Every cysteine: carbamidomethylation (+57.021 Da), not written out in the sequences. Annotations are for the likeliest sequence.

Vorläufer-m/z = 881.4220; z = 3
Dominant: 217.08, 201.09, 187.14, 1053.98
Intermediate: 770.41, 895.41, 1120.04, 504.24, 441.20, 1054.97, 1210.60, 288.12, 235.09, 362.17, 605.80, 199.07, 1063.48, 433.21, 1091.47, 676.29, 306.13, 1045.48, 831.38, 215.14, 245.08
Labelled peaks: 235.09 y2+ +ES; 306.13 y3+ +A; 215.14 b2+ +TL; 362.17 b3+ +M[Oxidation]; 433.21 b4+ +A; 504.24 b5+ +A; 676.29 b7+ +GD; 1091.47 b11+; 895.41 b18++; 217.08 y2-H2O+; 288.12 y3-H2O+; 1053.98 b21-H2O++; 187.14 a2+; 201.09 int(AE); 245.08 int(DE)
Peptide: TLM[Oxidation]AAGDKDGDGKIGVDEFSTLVAES
How sure: 90%
Other possibilities: none close
Mods: oxidation on M3 | Precursor error: +0.5 ppm | Matched intensity: 71%

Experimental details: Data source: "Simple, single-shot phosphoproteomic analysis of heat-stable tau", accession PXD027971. Species listed for the study: Macaca mulatta and Rattus norvegicus. Sample details: material: dorsolateral prefrontal cortex; time: 7 years of age; age group: young; extract: heat-stable fraction, total lysate (unenriched). Proteins were subjected to digestion with trypsin. The mass spectrometer was Q Exactive.